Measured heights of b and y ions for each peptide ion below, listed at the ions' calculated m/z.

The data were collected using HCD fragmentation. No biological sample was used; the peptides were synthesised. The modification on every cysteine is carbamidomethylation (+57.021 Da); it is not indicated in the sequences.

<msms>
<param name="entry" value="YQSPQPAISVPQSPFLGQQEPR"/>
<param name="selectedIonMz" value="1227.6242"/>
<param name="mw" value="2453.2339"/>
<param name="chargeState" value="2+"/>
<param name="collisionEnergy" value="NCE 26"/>
<Mz>1383.690 1383.702 1071.547 1071.558 1569.802 1038.547 1082.063 1850.976 885.446 604.273 925.992 1482.770 714.353 272.172 1158.590 1682.886 772.362 379.161 972.479 529.273 292.129</Mz>
<int>100 100 29 29 28 26 21 16 12 10 10 9 8 7 7 5 5 4 4 2 1</int>
<annotation>"b13" "y12" "b10" "y9" "y14" "y19(2+)" "y20(2+)" "y17" "b8" "b5" "y17(2+)" "y13" "y6" "y2" "y10" "y15" "b7" "b3" "b9" "y4" "b2"</annotation>
</msms>

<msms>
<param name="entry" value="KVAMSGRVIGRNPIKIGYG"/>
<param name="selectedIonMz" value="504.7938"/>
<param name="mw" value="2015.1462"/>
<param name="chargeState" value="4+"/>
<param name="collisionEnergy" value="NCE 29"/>
<Mz>597.002 630.024 573.323 239.103 747.440 740.432 643.883 228.171 529.642 500.292 593.358 574.350 296.124 594.348 423.912 493.957 365.705 537.806</Mz>
<int>100 91 5 3 3 3 3 2 2 2 2 2 1 1 1 1 1 1</int>
<annotation>"y17(3+)" "y18(3+)" "y16(3+)" "y2" "y7" "b14(2+)" "y12(2+)" "b2" "y15(3+)" "b10(2+)" "b17(3+)" "b16(3+)" "y3" "y11(2+)" "b12(3+)" "b14(3+)" "b7(2+)" "y10(2+)"</annotation>
</msms>

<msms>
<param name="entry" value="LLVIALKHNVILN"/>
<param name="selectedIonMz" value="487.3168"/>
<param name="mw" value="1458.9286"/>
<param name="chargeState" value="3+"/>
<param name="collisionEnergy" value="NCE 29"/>
<Mz>133.061 227.175 246.145 551.361 617.388 326.244 501.827 1021.615 567.853 1101.714 673.930 1002.646 511.311</Mz>
<int>100 100 50 45 42 33 31 17 16 15 14 12 11</int>
<annotation>"y1" "b2" "y2" "b10(2+)" "y11(2+)" "b3" "b9(2+)" "y9" "y10(2+)" "b10" "y12(2+)" "b9" "y9(2+)"</annotation>
</msms>

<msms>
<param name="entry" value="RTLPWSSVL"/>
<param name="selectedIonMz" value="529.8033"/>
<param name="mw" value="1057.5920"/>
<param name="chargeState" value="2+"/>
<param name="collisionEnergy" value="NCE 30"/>
<Mz>828.436 327.690 927.505 371.240 654.372 741.404 132.102 231.170 468.293 688.366 234.650 801.451 405.234 318.202 258.156 414.722</Mz>
<int>100 65 43 33 27 25 22 17 7 6 5 3 2 2 2 1</int>
<annotation>"b7" "b5(2+)" "b8" "b3" "b5" "b6" "y1" "y2" "b4" "y6" "b4(2+)" "y7" "y4" "y3" "b2" "b7(2+)"</annotation>
</msms>

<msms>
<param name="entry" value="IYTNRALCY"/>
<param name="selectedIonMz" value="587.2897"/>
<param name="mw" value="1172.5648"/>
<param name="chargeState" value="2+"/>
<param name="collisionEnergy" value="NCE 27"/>
<Mz>897.425 832.468 342.112 1060.488 277.155 796.377 719.383 182.081 992.498 648.346 682.334 496.753 378.202 360.195 455.196 530.748 416.737 449.216 526.233 324.677</Mz>
<int>100 37 35 29 18 13 11 10 8 5 3 3 2 2 2 1 1 1 1 1</int>
<annotation>"y7" "b7" "y2" "y8" "b2" "y6" "b6" "y1" "b8" "b5" "y5" "b8(2+)" "b3" "b6(2+)" "y3" "y8(2+)" "b7(2+)" "y7(2+)" "y4" "b5(2+)"</annotation>
</msms>

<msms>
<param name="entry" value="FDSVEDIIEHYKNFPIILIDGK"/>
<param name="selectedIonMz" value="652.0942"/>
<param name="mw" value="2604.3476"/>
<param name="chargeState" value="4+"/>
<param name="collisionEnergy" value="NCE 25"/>
<Mz>781.758 820.421 263.103 820.100 719.725 658.413 204.134 752.747 868.550 434.779 545.329 1079.083 350.135 1014.562 900.506 843.964 432.245 638.368 676.710 974.478 771.497 612.293 649.988 319.161 779.443 1031.020 869.410 693.273 687.682 710.914 957.048 329.710 579.942 1129.662 795.875 449.203 600.673 147.113</Mz>
<int>100 60 54 42 34 21 18 17 15 15 14 10 10 9 8 8 7 6 6 6 5 5 5 5 5 3 3 3 3 3 2 2 2 2 2 2 2 2</int>
<annotation>"y20(3+)" "b21(3+)" "b2" "y21(3+)" "y18(3+)" "y6" "y2" "y19(3+)" "y8" "y8(2+)" "y5" "y18(2+)" "b3" "y17(2+)" "y15(2+)" "y14(2+)" "y4" "y16(3+)" "y17(3+)" "b16(2+)" "y7" "b15(3+)" "b16(3+)" "y3" "y13(2+)" "b17(2+)" "b14(2+)" "b6" "b17(3+)" "y12(2+)" "y16(2+)" "y6(2+)" "b14(3+)" "y10" "b13(2+)" "b4" "y15(3+)" "y1"</annotation>
</msms>

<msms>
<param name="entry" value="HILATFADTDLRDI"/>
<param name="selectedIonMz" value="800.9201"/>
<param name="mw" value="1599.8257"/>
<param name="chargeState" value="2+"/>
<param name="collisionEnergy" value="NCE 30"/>
<Mz>1350.690 251.150 516.314 1237.606 1166.569 732.389 732.391 364.234 435.271 1065.521 918.453 1463.774 536.319 847.416 631.341</Mz>
<int>100 95 34 32 24 20 20 17 17 15 15 13 11 7 6</int>
<annotation>"y12" "b2" "y4" "y11" "y10" "y6" "y13(2+)" "b3" "b4" "y9" "y8" "y13" "b5" "y7" "y5"</annotation>
</msms>

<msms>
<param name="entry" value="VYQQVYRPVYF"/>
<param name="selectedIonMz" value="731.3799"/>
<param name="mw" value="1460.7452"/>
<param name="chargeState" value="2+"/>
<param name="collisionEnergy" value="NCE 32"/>
<Mz>844.435 1071.562 943.504 1199.621 329.150 681.372 263.139 937.489 391.198 1133.610 166.086 519.256 525.271 1034.542 618.325 1362.684 517.775 469.248 1296.674 600.314 781.388</Mz>
<int>100 96 76 53 37 34 27 23 21 20 19 16 16 11 9 7 5 4 4 2 1</int>
<annotation>"y6" "y8" "y7" "y9" "y2" "y5" "b2" "b7" "b3" "b9" "y1" "b4" "y4" "b8" "b5" "y10" "b8(2+)" "b7(2+)" "b10" "y9(2+)" "b6"</annotation>
</msms>

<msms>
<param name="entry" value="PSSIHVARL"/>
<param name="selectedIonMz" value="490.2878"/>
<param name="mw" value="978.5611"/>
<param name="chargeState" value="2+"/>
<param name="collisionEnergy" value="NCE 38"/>
<Mz>595.367 882.516 458.309 298.187 795.484 272.124 359.240 185.092 708.452 441.761 398.245 354.729 522.267 132.102 288.203 424.741 261.637</Mz>
<int>100 65 52 41 39 25 22 19 17 10 6 5 5 5 5 2 1</int>
<annotation>"y5" "y8" "y4" "y5(2+)" "y7" "b3" "y3" "b2" "y6" "y8(2+)" "y7(2+)" "y6(2+)" "b5" "y1" "y2" "b8(2+)" "b5(2+)"</annotation>
</msms>

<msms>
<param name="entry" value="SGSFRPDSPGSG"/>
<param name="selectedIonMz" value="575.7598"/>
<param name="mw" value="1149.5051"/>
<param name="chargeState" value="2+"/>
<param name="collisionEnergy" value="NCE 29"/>
<Mz>834.374 317.146 988.448 163.071 747.342 535.262 494.728 538.244 145.061 466.217 616.257 772.358 404.178 919.427 232.093 417.691 1006.459 220.093 1063.480 931.427 379.161 632.315 503.733 374.175</Mz>
<int>100 73 47 36 33 28 27 26 17 12 10 9 9 8 7 6 6 3 1 1 1 1 1 1</int>
<annotation>"b8" "y4" "b10" "y2" "b7" "b5" "b10(2+)" "b11(2+)" "b2" "b9(2+)" "y7" "y8" "y5" "y9" "b3" "b8(2+)" "y10" "y3" "y11" "b9" "b4" "b6" "y10(2+)" "b7(2+)"</annotation>
</msms>

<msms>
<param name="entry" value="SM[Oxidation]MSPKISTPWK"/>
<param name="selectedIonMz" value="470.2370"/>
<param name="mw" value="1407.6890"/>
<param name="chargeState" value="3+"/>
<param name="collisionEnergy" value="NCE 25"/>
<Mz>587.818 478.782 522.298 235.075 618.325 661.336 430.245 731.409 147.113 531.293 453.147 678.295 956.556 366.115 339.651 366.208 333.192 859.504 550.200 979.459 396.193 215.626 1043.588 439.709 791.379 490.233 538.759 266.150 878.411 309.666</Mz>
<int>100 35 31 26 26 19 17 11 8 6 5 4 4 4 3 3 2 2 2 2 2 1 1 1 1 1 1 1 1 1</int>
<annotation>"y10(2+)" "y8(2+)" "y9(2+)" "b2" "y5" "y11(2+)" "y3" "y6" "y1" "y4" "b4" "b6" "y8" "b3" "b6(2+)" "y6(2+)" "y2" "y7" "b5" "b9" "b7(2+)" "y3(2+)" "y9" "b8(2+)" "b7" "b9(2+)" "b10(2+)" "y4(2+)" "b8" "y5(2+)"</annotation>
</msms>